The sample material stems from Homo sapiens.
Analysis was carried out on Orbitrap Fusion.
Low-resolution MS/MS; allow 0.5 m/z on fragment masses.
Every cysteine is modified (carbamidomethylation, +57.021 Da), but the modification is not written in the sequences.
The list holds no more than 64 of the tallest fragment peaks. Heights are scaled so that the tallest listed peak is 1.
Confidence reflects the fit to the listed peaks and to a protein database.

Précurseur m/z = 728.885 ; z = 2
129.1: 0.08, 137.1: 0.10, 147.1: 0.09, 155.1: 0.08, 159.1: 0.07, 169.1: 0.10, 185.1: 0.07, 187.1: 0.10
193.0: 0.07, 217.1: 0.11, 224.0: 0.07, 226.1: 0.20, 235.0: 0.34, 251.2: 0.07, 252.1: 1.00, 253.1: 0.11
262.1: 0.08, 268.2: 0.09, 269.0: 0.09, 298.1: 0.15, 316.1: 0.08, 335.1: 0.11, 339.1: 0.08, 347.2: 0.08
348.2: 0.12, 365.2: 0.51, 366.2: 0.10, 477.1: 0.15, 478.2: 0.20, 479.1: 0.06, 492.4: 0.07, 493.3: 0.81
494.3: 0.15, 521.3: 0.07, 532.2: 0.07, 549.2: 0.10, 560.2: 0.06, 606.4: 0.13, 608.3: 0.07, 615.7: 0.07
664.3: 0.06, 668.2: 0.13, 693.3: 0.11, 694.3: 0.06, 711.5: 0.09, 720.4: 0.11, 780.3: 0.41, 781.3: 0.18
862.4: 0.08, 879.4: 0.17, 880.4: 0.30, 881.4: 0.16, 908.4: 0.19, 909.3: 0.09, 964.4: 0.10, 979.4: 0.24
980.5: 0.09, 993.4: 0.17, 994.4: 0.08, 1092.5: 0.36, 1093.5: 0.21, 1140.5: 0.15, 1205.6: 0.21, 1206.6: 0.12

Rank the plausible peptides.
NHILAGNEDPQLK[Label:13C(6)15N(2)]
How sure: 0.99

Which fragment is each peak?
155.1,y1
268.2,y2
493.3,y4
608.3,y5
908.4,y8
979.4,y9
1092.5,y10
1205.6,y11
252.1,b2
365.2,b3
478.2,b4
549.2,b5
606.4,b6
964.4,b9
137.1,y1-H2O
251.2,y2-NH3
235.0,b2-NH3
347.2,b3-H2O
348.2,b3-NH3
532.2,b5-NH3
224.0,a2
521.3,a5
366.2,b3 isotope
479.1,b4 isotope
494.3,y4 isotope
909.3,y8 isotope
980.5,y9 isotope
1093.5,y10 isotope
1206.6,y11 isotope